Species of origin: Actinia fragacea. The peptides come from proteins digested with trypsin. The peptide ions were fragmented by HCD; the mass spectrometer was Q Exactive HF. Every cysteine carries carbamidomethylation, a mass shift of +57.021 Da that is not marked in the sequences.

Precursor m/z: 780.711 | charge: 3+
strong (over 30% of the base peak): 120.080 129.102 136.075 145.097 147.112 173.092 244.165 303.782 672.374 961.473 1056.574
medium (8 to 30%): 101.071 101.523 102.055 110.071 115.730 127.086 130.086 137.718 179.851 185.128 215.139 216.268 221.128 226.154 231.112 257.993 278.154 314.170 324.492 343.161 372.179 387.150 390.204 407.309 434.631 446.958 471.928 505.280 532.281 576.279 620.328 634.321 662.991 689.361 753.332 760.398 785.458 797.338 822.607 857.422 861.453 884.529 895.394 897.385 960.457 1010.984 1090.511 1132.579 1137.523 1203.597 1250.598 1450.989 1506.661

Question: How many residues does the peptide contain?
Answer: Length: 19 residues.

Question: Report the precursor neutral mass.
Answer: The value is 2339.111 Da, the product of (m/z − 1.00728) and 3.

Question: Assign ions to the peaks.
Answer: 120.080 immonium F | 129.102 b2++ | 961.473 y8 | 147.112 y1 | 634.321 y5 | 1137.523 b9 | 505.280 y4 | 895.394 b7 | 1090.511 y9 | 1203.597 y10 | 130.086 y1-NH3 | 343.161 internal NVE | 102.055 immonium E | 1250.598 b10 | 278.154 y2

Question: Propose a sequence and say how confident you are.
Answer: KKFESDCIELENNVENLMK
Estimated confidence: very high
Other contenders: none

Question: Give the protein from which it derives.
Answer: Myosin heavy chain, striated muscle-like isoform X1 (LOC116299520, A0A6P8IE54, Actinia tenebrosa), residues 1606 to 1624.